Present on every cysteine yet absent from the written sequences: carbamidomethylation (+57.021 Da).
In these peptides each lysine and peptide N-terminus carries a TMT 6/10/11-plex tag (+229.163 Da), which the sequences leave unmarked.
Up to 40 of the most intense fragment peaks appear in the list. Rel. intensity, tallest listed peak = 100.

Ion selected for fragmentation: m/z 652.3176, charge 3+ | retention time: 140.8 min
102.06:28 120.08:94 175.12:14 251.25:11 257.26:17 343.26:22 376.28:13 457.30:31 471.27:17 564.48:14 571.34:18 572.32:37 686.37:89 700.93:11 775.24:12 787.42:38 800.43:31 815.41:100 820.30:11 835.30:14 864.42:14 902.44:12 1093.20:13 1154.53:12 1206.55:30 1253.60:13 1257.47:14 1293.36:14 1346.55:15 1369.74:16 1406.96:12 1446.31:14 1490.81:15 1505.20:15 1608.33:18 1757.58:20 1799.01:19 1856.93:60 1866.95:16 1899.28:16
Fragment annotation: 815.41: b5+, 120.08: imm(F), 686.37: b4+, 787.42: a5+, 572.32: y5-CH4SO+, 457.30: b2+, 800.43: y7-CH4SO+, 1206.55: b8+, 102.06: imm(E), 343.26: b1+, 571.34: b3+, 471.27: y4-CH4SO+, 175.12: y1+, 864.42: y7+
Plausible peptides:
- INNDEFEDLTNVM[Oxidation]R, 0.99
Chemical formula: C79[13C]4H132N21[15N]O30S; Monoisotopic mass: 1953.9305 Da; Error: +0.2 ppm; Intensity explained: 57%; Backbone bonds with an ion: 8 of 13; Order taken from the database: F6-E7, L9-M13

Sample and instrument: Origin (species): Mytilus galloprovincialis. Sample details: run type: fraction series; material: gills; mixed conditions: control, solvent control (acetone) and TDCPP 10 µg/L at 7 and 28 days; extract: high pH reversed-phase peptide fraction; fraction: fraction 2. Digested with trypsin. Acquisition was done on LTQ Orbitrap Elite.